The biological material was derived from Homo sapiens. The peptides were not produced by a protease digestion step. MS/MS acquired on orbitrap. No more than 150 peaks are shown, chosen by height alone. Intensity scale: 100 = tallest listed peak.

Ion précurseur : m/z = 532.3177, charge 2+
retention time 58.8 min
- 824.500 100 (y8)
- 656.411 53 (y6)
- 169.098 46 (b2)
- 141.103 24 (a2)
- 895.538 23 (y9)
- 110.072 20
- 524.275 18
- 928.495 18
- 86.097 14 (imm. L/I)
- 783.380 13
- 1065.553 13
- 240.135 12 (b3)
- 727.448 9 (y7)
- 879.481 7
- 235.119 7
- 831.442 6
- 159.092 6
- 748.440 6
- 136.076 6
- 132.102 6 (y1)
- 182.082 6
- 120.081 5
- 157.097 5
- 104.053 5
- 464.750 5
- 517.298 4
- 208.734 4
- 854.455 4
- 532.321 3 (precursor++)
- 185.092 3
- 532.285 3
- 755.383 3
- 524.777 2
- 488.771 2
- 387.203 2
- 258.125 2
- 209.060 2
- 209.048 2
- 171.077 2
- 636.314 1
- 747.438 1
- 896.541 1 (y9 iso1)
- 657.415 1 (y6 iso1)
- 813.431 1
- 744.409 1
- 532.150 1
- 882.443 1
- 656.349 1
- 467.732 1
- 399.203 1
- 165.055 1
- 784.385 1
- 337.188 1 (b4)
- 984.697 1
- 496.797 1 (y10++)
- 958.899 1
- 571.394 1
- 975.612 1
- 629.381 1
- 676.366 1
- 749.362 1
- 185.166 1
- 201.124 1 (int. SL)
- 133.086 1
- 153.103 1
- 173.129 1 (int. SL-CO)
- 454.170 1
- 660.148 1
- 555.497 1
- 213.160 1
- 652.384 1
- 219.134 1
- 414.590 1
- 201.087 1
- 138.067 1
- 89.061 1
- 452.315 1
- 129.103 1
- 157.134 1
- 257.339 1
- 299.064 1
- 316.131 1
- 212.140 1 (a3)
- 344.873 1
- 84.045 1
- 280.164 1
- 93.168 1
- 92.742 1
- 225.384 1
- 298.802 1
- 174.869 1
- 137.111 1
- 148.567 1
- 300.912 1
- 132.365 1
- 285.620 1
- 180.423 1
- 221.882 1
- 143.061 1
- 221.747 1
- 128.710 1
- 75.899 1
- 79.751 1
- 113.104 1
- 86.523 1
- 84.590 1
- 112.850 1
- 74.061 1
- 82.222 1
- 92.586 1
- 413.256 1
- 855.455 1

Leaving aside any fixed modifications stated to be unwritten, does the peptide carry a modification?
Modifications to report: none.

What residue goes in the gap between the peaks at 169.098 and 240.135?
Peak-to-peak difference 71.037; matches alanine (A), residue mass 71.037.

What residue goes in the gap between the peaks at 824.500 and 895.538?
Measured gap 71.038 versus residue mass 71.037: a match to alanine (A).

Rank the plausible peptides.
1. APAPAPARSLL (confidence 99%)
Probably mixed in: HPSDRPLML, charge 2, m/z 533.28; its peaks: 235.119 = b2 | 629.381 = y5 | 744.409 = y6 | 831.442 = y7 | 928.495 = y8